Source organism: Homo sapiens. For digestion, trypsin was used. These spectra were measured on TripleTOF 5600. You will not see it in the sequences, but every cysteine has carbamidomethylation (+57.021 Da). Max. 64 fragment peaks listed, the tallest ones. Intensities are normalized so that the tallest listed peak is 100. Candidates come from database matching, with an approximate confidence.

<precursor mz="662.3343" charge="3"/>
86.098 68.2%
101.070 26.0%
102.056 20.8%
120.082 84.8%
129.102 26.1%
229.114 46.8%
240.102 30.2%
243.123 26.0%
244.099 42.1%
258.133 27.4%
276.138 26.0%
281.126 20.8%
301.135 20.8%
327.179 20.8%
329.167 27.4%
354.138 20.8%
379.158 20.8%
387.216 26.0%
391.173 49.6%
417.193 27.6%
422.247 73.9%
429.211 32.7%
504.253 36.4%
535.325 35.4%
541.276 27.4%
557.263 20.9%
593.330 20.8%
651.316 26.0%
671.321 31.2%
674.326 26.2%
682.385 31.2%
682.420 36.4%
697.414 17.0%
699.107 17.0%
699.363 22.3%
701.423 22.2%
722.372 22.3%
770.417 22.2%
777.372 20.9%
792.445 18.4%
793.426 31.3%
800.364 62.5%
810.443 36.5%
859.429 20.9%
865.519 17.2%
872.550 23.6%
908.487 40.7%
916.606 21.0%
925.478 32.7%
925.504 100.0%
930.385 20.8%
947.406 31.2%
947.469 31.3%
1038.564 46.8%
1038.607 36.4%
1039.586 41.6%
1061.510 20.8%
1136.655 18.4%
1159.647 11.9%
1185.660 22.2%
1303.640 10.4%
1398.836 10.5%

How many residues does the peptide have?
Residue count: 16.

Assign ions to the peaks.
* 422.247 = y3
* 535.325 = y4
* 682.385 = y5
* 810.443 = y6
* 925.478 = y7
* 1038.564 = y8
* 593.330 = y9++
* 229.114 = b2
* 557.263 = b5
* 947.406 = b8
* 129.102 = y1-H2O
* 793.426 = y6-NH3
* 930.385 = b8-NH3
* 86.098 = L/I immonium
* 101.070 = Q immonium
* 102.056 = E immonium
* 120.082 = F immonium

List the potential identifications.
#1 VEAEQNEFIDQFIFQK - secure

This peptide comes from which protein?
Intraflagellar transport protein 20 homolog (IFT20, Q8IY31), residues 117 to 132.

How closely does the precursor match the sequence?
That is an error of +11.7 ppm, since the calculated m/z is 662.3265.